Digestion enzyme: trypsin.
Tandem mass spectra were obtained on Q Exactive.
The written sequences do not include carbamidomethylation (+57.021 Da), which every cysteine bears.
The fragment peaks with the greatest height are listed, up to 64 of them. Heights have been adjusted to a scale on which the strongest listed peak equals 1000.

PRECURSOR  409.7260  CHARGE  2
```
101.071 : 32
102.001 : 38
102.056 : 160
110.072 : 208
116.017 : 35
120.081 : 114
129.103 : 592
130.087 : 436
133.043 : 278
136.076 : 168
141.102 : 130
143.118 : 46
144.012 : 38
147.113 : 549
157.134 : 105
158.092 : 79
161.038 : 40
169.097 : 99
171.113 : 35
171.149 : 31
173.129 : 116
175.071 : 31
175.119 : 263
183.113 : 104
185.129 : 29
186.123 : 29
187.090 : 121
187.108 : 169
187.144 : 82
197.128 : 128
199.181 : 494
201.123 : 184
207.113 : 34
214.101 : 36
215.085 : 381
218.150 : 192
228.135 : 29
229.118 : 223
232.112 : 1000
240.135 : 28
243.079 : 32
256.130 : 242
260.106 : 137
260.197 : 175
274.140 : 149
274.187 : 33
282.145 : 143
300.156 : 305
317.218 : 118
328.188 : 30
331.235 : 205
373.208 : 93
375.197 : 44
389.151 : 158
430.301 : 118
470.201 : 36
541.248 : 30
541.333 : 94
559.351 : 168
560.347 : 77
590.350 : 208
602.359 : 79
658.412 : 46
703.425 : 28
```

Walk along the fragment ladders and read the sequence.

For the precursor at m/z 409.7260 in charge state 2+, the neutral mass is 817.437 Da.

y ladder, read from the C-terminal end, beginning with water plus a proton (19.018):
y1 147.113: +128.095 = K
y2 260.197: +113.084 = L/I
y3 331.235: +71.038 = A
y4 430.301: +99.066 = V
y5 559.351: +129.050 = E
y6 658.412: +99.061 = V
From the end of the y ladder to the whole peptide (MH+): 160.03 = C(+57.02)

Beginning at a proton (1.007), read the b ions from the N-terminus:
b2 260.106: +259.099 = maybe C(+57.02) + V, or M + Q; order not shown
b3 389.151: +129.045 = E

The peptide that matches is CVEVAIK, with a calculated mass of 817.437 Da. The steps do not tell L from I, so the letters chosen there are not shown by the ladders.

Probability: 99%
Interpreted peaks: 147.113 [y1 +K], 260.197 [y2 +I], 331.235 [y3 +A], 430.301 [y4 +V], 559.351 [y5 +E], 658.412 [y6 +V], 260.106 [b2 +CV], 389.151 [b3 +E], 129.103 [y1-H2O], 130.087 [y1-NH3], 541.333 [y5-H2O], 470.201 [b4-H2O], 541.248 [b5-H2O], 133.043 [a1], 232.112 [a2], 282.145 [internal-EVA-H2O], 300.156 [internal-EVA], 328.188 [internal-VEV], 102.056 [imm(E)]